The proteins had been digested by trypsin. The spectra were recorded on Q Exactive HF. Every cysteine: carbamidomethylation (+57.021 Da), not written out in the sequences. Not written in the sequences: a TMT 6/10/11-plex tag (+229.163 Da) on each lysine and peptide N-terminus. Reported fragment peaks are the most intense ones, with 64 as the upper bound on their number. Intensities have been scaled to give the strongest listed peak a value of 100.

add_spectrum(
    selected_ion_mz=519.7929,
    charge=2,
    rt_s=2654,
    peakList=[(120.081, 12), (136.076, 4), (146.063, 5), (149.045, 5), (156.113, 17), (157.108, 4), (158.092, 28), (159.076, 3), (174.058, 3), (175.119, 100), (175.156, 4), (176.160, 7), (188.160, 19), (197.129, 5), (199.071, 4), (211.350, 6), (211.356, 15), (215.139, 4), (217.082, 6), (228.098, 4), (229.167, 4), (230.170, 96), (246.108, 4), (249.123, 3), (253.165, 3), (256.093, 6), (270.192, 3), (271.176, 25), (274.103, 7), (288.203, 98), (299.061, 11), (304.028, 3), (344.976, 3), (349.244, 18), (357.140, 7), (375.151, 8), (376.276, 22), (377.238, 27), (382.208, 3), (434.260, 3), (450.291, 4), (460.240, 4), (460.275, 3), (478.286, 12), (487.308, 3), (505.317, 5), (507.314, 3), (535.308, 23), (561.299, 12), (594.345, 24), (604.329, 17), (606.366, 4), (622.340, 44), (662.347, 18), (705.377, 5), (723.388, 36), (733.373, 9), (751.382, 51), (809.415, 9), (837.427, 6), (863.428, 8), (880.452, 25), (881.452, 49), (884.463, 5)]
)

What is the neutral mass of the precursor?
Using (m/z − 1.00728) × 2, the mass is 1037.571 Da.

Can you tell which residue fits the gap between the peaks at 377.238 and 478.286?
Delta = 101.048; match: threonine (T) (residue mass 101.048).

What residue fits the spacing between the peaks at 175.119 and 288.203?
They sit 113.084 apart, and that matches leucine or isoleucine (L/I) (residue mass 113.084).

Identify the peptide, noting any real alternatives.
1. FTGSEIR: 0.99

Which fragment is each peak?
120.081 immonium F; 157.108 y1-H2O; 158.092 y1-NH3; 159.076 TG internal; 175.119 y1; 199.071 SE-H2O internal; 217.082 SE internal; 228.098 TGS-H2O internal; 230.170 cleaved tag; 246.108 TGS internal; 256.093 GSE-H2O internal; 270.192 y2-H2O; 271.176 y2-NH3; 274.103 GSE internal; 288.203 y2; 349.244 a1; 375.151 TGSE internal; 377.238 b1; 450.291 a2; 460.275 b2-H2O; 478.286 b2; 507.314 a3; 535.308 b3; 561.299 y5; 594.345 a4; 604.329 b4-H2O; 622.340 b4; 662.347 y6; 723.388 a5; 733.373 b5-H2O; 751.382 b5